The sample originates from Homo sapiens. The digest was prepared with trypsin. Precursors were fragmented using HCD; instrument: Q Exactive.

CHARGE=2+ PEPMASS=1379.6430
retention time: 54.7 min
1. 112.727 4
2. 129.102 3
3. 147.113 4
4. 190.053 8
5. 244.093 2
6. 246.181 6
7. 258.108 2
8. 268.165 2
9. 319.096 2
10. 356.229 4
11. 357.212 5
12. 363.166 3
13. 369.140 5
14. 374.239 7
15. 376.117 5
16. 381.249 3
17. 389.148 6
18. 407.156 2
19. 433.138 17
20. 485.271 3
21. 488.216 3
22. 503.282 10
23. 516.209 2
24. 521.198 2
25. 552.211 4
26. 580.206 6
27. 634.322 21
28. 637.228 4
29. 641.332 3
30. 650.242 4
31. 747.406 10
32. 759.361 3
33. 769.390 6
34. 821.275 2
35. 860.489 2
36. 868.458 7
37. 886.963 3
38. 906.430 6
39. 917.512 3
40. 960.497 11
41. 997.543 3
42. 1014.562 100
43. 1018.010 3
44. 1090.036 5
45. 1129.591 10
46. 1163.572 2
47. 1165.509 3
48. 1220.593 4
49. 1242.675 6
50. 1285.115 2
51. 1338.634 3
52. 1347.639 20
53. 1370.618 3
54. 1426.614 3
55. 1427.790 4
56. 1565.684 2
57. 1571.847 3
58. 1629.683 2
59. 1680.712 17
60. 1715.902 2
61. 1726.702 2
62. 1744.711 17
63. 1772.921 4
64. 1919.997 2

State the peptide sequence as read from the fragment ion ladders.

Given a precursor m/z of 1379.6430 and a charge of 2+, the neutral mass equals 2757.271 Da.

The y ions, taken from the C-terminus, build up from water plus a proton (19.018):
y1 147.113: +128.095 = K
y2 246.181: +99.068 = V
y3 374.239: +128.058 = Q
y4 503.282: +129.043 = E
y5 634.322: +131.040 = M
y6 747.406: +113.084 = L/I
y7 860.489: +113.083 = L/I
y8 917.512: +57.023 = G
y9 1014.562: +97.050 = P
y10 1129.591: +115.029 = D
y11 1242.675: +113.084 = L/I
y13 1427.790: +185.115 = a gap, perhaps G + K
y15 1571.847: +144.057 = a gap, perhaps G + S
y17 1715.902: +144.055 = a gap, perhaps G + S
y18 1772.921: +57.019 = G
y19 1919.997: +147.076 = F
The gap from the last y ion to the whole peptide (MH+) is 838.28, which corresponds to a stretch that the mass alone does not identify

b ions: N-terminus first, starting mass one proton (1.007):
b1 190.053: +189.046 = M(+15.99) with the terminal +42.01
b2 319.096: +129.043 = E
b3 376.117: +57.021 = G
b4 433.138: +57.021 = G
b5 580.206: +147.068 = F
b6 637.228: +57.022 = G
b? 1629.683: +992.455 = a stretch that the mass alone does not identify
b? 1744.711: +115.028 = D

Between the cleavages of b 637.228 and y 1919.997, by the precursor mass: 202.06 = a gap, perhaps A + M, or D + S

Result: [+42.0106]-M[+15.9949]EGGFG<gap 202.06>FG<gap 144.055><gap 144.057><gap 185.115>LDPGLLMEQVK, incomplete where a mass is shown. L = Leu or Ile.

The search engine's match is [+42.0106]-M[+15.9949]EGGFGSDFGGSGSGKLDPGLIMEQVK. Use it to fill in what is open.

202.06: SD, 202.059 by calculation
144.055: GS, 144.053 by calculation
144.057: GS, 144.053 by calculation
185.115: GK, 185.116 by calculation
The peptide's calculated mass is 2757.263 Da.

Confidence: 0.99
What each peak is: 147.113 y1, 246.181 y2, 374.239 y3, 503.282 y4, 634.322 y5, 747.406 y6, 860.489 y7, 917.512 y8, 1014.562 y9, 1129.591 y10, 1242.675 y11, 1427.790 y13, 1571.847 y15, 1715.902 y17, 1772.921 y18, 886.963 y18++, 1919.997 y19, 960.497 y19++, 1018.010 y20++, 1090.036 y22++, 1163.572 y23++, 1220.593 y25++, 1285.115 y26++, 190.053 b1, 319.096 b2, 376.117 b3, 433.138 b4, 580.206 b5, 637.228 b6, 1629.683 b17, 1744.711 b18, 129.102 y1-H2O, 356.229 y3-H2O, 357.212 y3-NH3, 485.271 y4-H2O, 997.543 y9-NH3, 369.140 b4-CH4SO, 516.209 b5-CH4SO, 821.275 b8-H2O, 1565.684 b17-CH4SO, 1680.712 b18-CH4SO, 1726.702 b18-H2O, 552.211 a5, 1347.639 prec-CH4SO++, 244.093 internal-EGG, 258.108 internal-EQ, 268.165 internal-PGL, 381.249 internal-PGLI, 389.148 internal-MEQ, 407.156 internal-FGSD, 488.216 internal-MEQV, 641.332 internal-PGLIME